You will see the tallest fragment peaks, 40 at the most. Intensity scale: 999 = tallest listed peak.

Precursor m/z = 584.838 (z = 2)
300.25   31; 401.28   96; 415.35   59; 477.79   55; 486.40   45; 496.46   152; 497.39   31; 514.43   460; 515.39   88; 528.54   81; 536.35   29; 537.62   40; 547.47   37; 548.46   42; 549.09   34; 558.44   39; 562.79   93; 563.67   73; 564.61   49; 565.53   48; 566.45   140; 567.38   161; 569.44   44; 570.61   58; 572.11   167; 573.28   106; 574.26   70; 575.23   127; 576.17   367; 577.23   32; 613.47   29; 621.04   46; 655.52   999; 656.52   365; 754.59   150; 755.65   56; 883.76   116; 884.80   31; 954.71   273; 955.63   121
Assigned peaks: 415.35: b4, 477.79: y10++, 486.40: a5, 496.46: b5-H2O, 514.43: b5, 515.39: b5 M+1, 528.54: y11++, 558.44: y6, 576.17: parent-H2O++, 655.52: y7, 656.52: y7 M+1, 754.59: y8, 755.65: y8 M+1, 883.76: y9, 884.80: y9 M+1, 954.71: y10, 955.63: y10 M+1
Candidates: {"ITAEVPAAAVAR": "99%"}
Modifications: none | Chemical formula: C51H89N15O16 | Calculated monoisotopic mass: 1167.6612 Da | Share of listed intensity explained: 69% | Cleavages seen: 6 of 11 | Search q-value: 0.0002 | Precursor neutral mass: 1167.661 Da | Order not shown by the fragments: A7-R12

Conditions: Sample: Selaginella moellendorffii. The sample: run type: fraction series; material: green tissue; extract: native protein extract, size exclusion chromatography; fraction: SEC fraction 03. For digestion, trypsin was used. Spectra from Orbitrap Fusion Lumos. Expect fragment mass errors of up to 0.5 m/z.